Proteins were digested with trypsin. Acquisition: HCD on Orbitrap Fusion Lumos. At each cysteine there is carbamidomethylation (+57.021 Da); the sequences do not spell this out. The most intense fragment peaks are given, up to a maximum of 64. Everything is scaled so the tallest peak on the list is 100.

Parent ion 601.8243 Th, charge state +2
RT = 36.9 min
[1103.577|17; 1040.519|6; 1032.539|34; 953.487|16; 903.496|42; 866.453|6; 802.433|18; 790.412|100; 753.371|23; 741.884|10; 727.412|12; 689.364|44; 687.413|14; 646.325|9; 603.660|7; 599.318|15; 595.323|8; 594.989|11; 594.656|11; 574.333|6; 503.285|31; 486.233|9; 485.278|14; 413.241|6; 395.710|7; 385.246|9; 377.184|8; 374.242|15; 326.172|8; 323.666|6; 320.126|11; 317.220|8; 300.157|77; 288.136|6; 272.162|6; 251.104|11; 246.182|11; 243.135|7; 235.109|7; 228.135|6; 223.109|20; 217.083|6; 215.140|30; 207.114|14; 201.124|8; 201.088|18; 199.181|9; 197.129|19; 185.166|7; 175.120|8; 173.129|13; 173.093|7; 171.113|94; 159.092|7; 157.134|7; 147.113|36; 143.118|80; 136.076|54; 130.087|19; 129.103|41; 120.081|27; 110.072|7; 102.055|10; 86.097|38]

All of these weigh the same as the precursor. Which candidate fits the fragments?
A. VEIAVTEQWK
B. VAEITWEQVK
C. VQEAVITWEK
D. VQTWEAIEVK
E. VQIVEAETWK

Answer: B, VAEITWEQVK. How many b and y ions does each candidate match? 5 for A, 13 for B, 3 for C, 4 for D and 3 for E.

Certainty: very strong
Annotated peaks: 86.097 -> immonium L/I, 102.055 -> immonium E, 129.103 -> y1-H2O, 130.087 -> y1-NH3, 143.118 -> a2, 147.113 -> y1, 159.092 -> immonium W, 171.113 -> b2, 173.093 -> int. AE-CO, 197.129 -> int. IT-H2O, 201.088 -> int. AE, 215.140 -> int. IT, 228.135 -> int. QV, 243.135 -> int. EI, 246.182 -> y2, 272.162 -> a3, 288.136 -> int. TW, 300.157 -> b3, 374.242 -> y3, 385.246 -> a4, 395.710 -> y6++, 413.241 -> b4, 485.278 -> y4-H2O, 503.285 -> y4, 689.364 -> y5, 790.412 -> y6, 903.496 -> y7, 1032.539 -> y8, 1103.577 -> y9
Further peaks fit a co-eluting peptide: AREELKNGVDALADAVK, 3+, precursor 600.33. Ions: 317.220 -> y3, 486.233 -> b4, 599.318 -> b5, 727.412 -> b6, 802.433 -> y8